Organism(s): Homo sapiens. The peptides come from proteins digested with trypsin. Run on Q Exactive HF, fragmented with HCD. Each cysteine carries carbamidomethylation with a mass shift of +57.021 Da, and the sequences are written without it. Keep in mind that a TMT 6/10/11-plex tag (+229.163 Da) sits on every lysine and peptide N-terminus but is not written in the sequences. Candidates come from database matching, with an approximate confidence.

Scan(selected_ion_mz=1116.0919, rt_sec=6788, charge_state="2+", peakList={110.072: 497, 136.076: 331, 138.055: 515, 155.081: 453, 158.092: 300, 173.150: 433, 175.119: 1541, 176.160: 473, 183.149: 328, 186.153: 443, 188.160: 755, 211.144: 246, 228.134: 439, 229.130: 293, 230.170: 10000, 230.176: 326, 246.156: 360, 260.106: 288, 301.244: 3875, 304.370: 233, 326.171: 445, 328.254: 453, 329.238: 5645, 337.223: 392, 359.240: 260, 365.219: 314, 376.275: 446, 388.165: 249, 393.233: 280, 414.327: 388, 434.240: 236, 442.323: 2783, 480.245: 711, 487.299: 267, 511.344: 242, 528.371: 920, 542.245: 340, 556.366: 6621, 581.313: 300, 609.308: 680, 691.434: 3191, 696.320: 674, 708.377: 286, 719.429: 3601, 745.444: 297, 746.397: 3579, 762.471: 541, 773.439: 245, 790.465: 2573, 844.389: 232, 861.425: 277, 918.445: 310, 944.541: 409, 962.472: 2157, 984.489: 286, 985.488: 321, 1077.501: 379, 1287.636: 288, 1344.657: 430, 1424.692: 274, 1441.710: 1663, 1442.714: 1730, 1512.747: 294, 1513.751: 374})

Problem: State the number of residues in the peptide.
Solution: Residue count: 18.

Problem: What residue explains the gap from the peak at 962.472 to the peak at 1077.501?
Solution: A residue mass of 115.027, that of aspartate (D), matches the observed gap of 115.029.

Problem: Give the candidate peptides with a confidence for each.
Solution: VLNYAPGPLDTDMQQLAR [firm, 99%]

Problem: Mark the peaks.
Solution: Y immonium at 136.076; int. PG at 155.081; y1-NH3 at 158.092; y1 at 175.119; int. PL-CO at 183.149; int. PL at 211.144; int. LN at 228.134; y2-NH3 at 229.130; tag ion at 230.170; y2 at 246.156; int. MQ at 260.106; a1 at 301.244; int. PLD at 326.171; b1 at 329.238; y3 at 359.240; int. PGPL at 365.219; int. MQQ at 388.165; a2 at 414.327; b2 at 442.323; int. PGPLD at 480.245; y4 at 487.299; a3 at 528.371; int. PLDTD at 542.245; b3 at 556.366; a4 at 691.434; b4 at 719.429; y6 at 746.397; a5 at 762.471; b5-NH3 at 773.439; b5 at 790.465; y7 at 861.425; b7 at 944.541; y8 at 962.472; y9 at 1077.501; y11 at 1287.636; y12 at 1344.657; y13-NH3 at 1424.692; y13 at 1441.710; y13 isotope at 1442.714; y14 at 1512.747; y14 isotope at 1513.751

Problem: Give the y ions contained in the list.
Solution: y1, y2, y3, y4, y6, y7, y8, y9, y11, y12, y13 and y14.

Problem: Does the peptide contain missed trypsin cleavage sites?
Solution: It has none.

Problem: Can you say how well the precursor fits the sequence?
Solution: m/z (calc) = 1116.0882; error = +3.3 ppm.